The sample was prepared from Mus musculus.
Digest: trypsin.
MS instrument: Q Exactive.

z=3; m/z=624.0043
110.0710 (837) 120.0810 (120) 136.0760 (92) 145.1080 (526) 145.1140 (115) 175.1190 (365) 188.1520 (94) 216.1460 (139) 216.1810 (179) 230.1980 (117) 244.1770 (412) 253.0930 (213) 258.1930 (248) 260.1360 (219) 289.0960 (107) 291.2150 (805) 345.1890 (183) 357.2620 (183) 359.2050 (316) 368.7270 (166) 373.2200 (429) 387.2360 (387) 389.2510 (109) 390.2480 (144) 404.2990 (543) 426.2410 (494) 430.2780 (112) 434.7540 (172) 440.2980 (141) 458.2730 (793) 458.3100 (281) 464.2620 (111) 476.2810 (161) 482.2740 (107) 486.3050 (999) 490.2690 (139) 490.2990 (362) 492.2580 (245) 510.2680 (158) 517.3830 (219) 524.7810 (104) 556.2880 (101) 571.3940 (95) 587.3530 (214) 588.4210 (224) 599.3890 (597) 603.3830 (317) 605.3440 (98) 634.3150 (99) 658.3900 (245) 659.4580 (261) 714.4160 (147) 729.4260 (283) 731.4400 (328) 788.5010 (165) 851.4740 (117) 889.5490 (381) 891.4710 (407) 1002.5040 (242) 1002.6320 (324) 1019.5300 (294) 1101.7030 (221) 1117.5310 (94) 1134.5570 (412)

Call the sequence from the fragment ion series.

Charge 3+ and m/z 624.0043 put the neutral mass of the precursor at 1868.991 Da.

y series, C-terminal residue first, counted from water plus a proton (19.018):
y1 175.1190: +156.1012 = R
y3 389.2510: +214.1320 = maybe L/I + T; order not shown
y4 490.2990: +101.0480 = T
y5 603.3830: +113.0840 = L/I
y6 731.4400: +128.0570 = Q
y7 891.4710: +160.0310 = C(+57.02)
y8 1019.5300: +128.0590 = Q
y9 1134.5570: +115.0270 = D
MH+ exceeds the last y ion by 735.44, corresponding to a gap, left open

b ions in order from the N-terminus, measured from a proton (1.007):
b1 260.1360: +259.1287 = D with the terminal +144.10
b2 373.2200: +113.0840 = L/I
b3 486.3050: +113.0850 = L/I
b4 599.3890: +113.0840 = L/I
b6 851.4740: +252.0850 = maybe D + H; order not shown

Between the cleavages of b 599.3890 and y 1134.5570, by the precursor mass: 137.06 = H

Sequence with mass gaps: [iTRAQ4plex]-DLLLHDQC[Carbamidomethyl]QLT<214.1320>R. Mass does not tell L from I, so L stands for either.

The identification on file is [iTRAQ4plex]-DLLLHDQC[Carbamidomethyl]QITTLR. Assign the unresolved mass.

214.1320: TL, 214.132 by calculation
Its calculated mass is 1868.990 Da, and the precursor gives 1868.991.

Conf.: almost certain
Explained peaks: [(486.3050, "b3+"), (110.0710, "imm H"), (599.3890, "b4+"), (145.1080, "whole tag"), (426.2410, "b6++"), (373.2200, "b2+"), (1134.5570, "y9+"), (891.4710, "y7+"), (175.1190, "y1+"), (490.2990, "y4+"), (731.4400, "y6+"), (603.3830, "y5+"), (1019.5300, "y8+"), (458.3100, "a3+"), (1002.5040, "y8-NH3+"), (260.1360, "b1+"), (253.0930, "HD internal"), (368.7270, "b5++"), (510.2680, "y8++"), (714.4160, "y6-NH3+"), (490.2690, "b7++"), (851.4740, "b6+"), (389.2510, "y3+"), (289.0960, "QC[Carbamidomethyl] internal"), (634.3150, "b9++"), (571.3940, "a4+"), (1117.5310, "y9-NH3+")]